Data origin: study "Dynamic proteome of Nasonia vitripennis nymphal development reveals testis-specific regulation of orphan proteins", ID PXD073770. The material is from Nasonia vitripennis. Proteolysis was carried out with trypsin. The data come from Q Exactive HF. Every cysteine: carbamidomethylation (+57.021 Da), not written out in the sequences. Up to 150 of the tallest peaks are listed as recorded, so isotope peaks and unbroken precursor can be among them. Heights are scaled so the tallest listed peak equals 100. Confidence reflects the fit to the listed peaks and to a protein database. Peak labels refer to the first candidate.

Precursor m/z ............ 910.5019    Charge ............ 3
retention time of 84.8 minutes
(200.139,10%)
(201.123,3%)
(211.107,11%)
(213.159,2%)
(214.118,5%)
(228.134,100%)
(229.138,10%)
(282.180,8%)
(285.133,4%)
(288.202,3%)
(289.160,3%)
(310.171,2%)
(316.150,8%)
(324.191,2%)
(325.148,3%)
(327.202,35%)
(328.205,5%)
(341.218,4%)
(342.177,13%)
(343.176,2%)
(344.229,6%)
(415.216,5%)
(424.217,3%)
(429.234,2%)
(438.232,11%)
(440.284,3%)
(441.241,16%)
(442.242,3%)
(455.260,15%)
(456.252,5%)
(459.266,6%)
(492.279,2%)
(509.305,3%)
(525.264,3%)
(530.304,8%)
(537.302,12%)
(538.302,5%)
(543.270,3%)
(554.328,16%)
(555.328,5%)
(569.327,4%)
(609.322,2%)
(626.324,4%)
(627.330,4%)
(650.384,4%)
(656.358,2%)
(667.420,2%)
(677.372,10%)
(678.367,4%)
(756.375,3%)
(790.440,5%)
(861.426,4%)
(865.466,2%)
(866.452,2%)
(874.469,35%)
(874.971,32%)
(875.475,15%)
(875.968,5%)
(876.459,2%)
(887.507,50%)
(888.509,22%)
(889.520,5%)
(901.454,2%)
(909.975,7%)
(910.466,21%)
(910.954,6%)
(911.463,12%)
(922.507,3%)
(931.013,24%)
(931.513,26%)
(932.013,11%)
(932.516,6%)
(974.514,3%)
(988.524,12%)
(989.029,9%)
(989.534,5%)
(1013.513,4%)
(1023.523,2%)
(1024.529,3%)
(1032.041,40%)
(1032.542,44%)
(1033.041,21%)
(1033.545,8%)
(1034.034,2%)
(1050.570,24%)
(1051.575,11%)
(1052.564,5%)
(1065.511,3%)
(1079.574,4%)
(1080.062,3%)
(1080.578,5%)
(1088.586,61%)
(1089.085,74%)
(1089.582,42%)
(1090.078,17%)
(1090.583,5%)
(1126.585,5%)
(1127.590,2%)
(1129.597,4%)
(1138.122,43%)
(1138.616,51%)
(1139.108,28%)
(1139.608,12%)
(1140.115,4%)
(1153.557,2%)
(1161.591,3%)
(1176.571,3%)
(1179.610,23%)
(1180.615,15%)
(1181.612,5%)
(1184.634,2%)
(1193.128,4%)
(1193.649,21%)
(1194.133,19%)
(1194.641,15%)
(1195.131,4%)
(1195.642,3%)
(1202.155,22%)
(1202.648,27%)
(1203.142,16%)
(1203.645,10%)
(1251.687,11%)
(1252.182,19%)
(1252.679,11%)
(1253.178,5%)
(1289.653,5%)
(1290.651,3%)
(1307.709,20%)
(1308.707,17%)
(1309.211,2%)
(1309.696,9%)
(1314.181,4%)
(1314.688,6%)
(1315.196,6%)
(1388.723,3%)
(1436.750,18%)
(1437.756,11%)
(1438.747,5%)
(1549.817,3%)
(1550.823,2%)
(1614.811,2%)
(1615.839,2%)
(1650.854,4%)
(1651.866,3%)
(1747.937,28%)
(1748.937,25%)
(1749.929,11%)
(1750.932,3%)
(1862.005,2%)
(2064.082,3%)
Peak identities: 289.160 y2 +NR; 459.266 y4 +AV; 530.304 y5 +A; 677.372 y6 +F; 887.507 y8 +PL; 1050.570 y9 +Y; 1179.610 y10 +E; 1307.709 y11 +K; 1436.750 y12 +E; 1747.937 y15 +PTL; 874.469 y15++; 931.013 y16++ +L; 988.524 y17++ +D; 1032.041 y18++ +S; 1088.586 y19++ +I; 1138.122 y20++ +V; 1202.155 y21++ +Q; 1251.687 y22++ +V; 228.134 b2 +IN; 327.202 b3 +V; 455.260 b4 +Q; 554.328 b5 +V; 667.420 b6 +I; 1161.591 y10-H2O; 865.466 y15-H2O++; 922.507 y16-NH3++; 1023.523 y18-NH3++; 1079.574 y19-H2O++; 1080.062 y19-NH3++; 1129.597 y20-NH3++; 1193.128 y21-H2O++; 211.107 b2-NH3; 310.171 b3-NH3; 438.232 b4-NH3; 537.302 b5-NH3; 650.384 b6-NH3; 200.139 a2; 201.123 internal-IS; 213.159 internal-VI; 214.118 internal-NV; 316.150 internal-ISD; 341.218 internal-QVI; 342.177 internal-NVQ; 415.216 internal-VISD; 429.234 internal-ISDL; 440.284 internal-VQVI; 441.241 internal-NVQV; 569.327 internal-PTLEK; 229.138 b2 isotope; 328.205 b3 isotope; 343.176 internal-NVQ isotope; 442.242 internal-NVQV isotope; 538.302 b5-NH3 isotope; 555.328 b5 isotope; 874.971 y15++ isotope; 875.475 y15++ 2nd isotope; 888.509 y8 isotope; 889.520 y8 2nd isotope; 931.513 y16++ isotope; 932.013 y16++ 2nd isotope; 932.516 y16++ 3rd isotope; 989.029 y17++ isotope; 989.534 y17++ 2nd isotope; 1032.542 y18++ isotope; 1033.041 y18++ 2nd isotope; 1033.545 y18++ 3rd isotope; 1051.575 y9 isotope; 1089.085 y19++ isotope; 1089.582 y19++ 2nd isotope; 1090.078 y19++ 3rd isotope; 1138.616 y20++ isotope; 1139.108 y20++ 2nd isotope; 1139.608 y20++ 3rd isotope; 1180.615 y10 isotope; 1181.612 y10 2nd isotope; 1202.648 y21++ isotope; 1203.142 y21++ 2nd isotope; 1203.645 y21++ 3rd isotope; 1252.182 y22++ isotope; 1252.679 y22++ 2nd isotope; 1253.178 y22++ 3rd isotope; 1308.707 y11 isotope; 1437.756 y12 isotope; 1438.747 y12 2nd isotope; 1748.937 y15 isotope; 1749.929 y15 2nd isotope; 1750.932 y15 3rd isotope
Leading candidate: INVQVISDLPTLEKEYPLFAAVNR
Conf.: 99%
Elemental formula: C125H201N31O37; Calculated monoisotopic mass: 2728.4800 Da; Share of listed intensity explained: 83%; Bond coverage: 17 of 23; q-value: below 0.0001; Neutral mass: 2728.484 Da